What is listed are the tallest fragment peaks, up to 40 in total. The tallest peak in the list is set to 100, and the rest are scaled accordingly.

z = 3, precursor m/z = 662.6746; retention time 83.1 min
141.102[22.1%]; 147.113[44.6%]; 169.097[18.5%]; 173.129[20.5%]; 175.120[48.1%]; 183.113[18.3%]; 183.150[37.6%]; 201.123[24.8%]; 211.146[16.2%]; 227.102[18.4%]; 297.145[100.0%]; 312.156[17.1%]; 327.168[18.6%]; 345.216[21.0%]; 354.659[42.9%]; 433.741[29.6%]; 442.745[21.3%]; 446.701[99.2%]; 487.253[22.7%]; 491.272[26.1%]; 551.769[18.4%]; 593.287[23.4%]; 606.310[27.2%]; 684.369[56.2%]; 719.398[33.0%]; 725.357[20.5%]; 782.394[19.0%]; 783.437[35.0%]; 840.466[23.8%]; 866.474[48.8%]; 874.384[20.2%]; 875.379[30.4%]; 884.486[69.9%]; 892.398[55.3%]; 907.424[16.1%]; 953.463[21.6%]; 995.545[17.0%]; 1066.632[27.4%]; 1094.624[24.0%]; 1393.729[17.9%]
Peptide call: IGRIEDVTPIPSDC(cam)TR(cit)R [fairly confident, 85%]
Theoretical neutral mass: 1985.0000 Da
Matched intensity: 69%
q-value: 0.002
Protein match: Small ribosomal subunit protein uS11 (rps-14, P48150)
Protein positions: 127-143
Neutral mass: 1985.002 Da
Fragment matches: y1 (175.120) | y4 (593.287) | y4++ (297.145) | y5++ (354.659) | y7 (892.398) | y7++ (446.701) | y9++ (551.769) | b6 (684.369) | b7 (783.437) | b8 (884.486) | b8++ (442.745) | b9++ (491.272) | b10 (1094.624) | b13 (1393.729) | y7-H2O (874.384) | b8-H2O (866.474) | b8-H2O++ (433.741) | a10 (1066.632) | internal VT-CO (173.129) | internal VT-H2O (183.113) | internal PI-CO (183.150) | internal VT (201.123) | internal PI (211.146)

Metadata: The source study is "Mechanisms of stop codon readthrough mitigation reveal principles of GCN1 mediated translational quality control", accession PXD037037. Species in the dataset: Caenorhabditis elegans and Homo sapiens. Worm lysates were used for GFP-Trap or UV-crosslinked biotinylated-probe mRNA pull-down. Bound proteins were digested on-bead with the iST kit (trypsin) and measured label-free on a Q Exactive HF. Proteolysis was carried out with trypsin. How were the spectra acquired? On Q Exactive HF, using HCD.